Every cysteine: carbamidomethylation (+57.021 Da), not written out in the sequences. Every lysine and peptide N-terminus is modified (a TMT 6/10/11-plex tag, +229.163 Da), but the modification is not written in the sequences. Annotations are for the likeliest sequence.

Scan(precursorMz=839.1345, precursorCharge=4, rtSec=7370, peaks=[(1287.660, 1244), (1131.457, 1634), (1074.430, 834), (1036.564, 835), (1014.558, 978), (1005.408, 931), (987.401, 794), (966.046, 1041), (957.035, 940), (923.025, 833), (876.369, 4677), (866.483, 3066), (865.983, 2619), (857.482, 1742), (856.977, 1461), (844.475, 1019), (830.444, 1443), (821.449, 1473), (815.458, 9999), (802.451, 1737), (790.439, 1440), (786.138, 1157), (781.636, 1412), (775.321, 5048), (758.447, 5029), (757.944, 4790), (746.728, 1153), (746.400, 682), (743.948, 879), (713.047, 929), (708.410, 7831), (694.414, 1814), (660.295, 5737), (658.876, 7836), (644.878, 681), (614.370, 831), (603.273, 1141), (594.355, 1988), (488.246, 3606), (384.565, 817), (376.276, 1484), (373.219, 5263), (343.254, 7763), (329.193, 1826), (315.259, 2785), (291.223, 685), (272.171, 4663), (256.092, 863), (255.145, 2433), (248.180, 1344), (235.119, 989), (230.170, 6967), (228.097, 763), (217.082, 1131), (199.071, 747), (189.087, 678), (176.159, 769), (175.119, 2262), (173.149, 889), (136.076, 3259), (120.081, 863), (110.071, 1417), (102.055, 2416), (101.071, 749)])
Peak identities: {"y1 +R": 175.119, "y2 +P": 272.171, "y3 +T": 373.219, "y4 +D": 488.246, "y5 +D": 603.273, "y6 +G": 660.295, "y7 +D": 775.321, "y8 +T": 876.369, "y9 +E": 1005.408, "b1 +L": 343.254, "b4 +PSS": 614.370, "b6 +TD": 830.444, "b7(2+) +K": 594.355, "b8(2+) +E": 658.876, "b9(2+) +V": 708.410, "b10(2+) +V": 757.944, "b11(2+) +D": 815.458, "b12(2+) +T": 865.983, "y2-NH3": 255.145, "y9-H2O": 987.401, "y10-H3PO4": 1074.430, "y11-H3PO4": 1131.457, "y13-H2O(2+)": 746.728, "b12-H2O(2+)": 856.977, "b14-H3PO4(2+)": 957.035, "a1": 315.259, "a6": 802.451, "internal ST": 189.087, "internal TD-H2O": 199.071, "internal TD": 217.082, "imm E": 102.055, "intact tag": 230.170, "b10(2+) iso1": 758.447, "b12-H2O(2+) iso1": 857.482, "b12(2+) iso1": 866.483}
Peptide candidates:
1. LPSSTDKEVVDTLS(+79.97)NGS(+79.97)ETDGDDTPR - 0.75
2. LPSSTDKEVVDT(+79.97)LSNGS(+79.97)ETDGDDTPR - 0.25
Protein match: Trafficking protein particle complex subunit 12 (Trappc12, Q8K2L8)
Residues: 112-137
Measured neutral mass: 3352.509 Da

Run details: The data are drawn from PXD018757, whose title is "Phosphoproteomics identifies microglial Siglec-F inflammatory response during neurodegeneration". Source species: Mus musculus. The sample: method: TMT labelled, phosphopeptide enrichment, LC-MS/MS. Cleavage enzyme: trypsin. Fragmentation technique: HCD.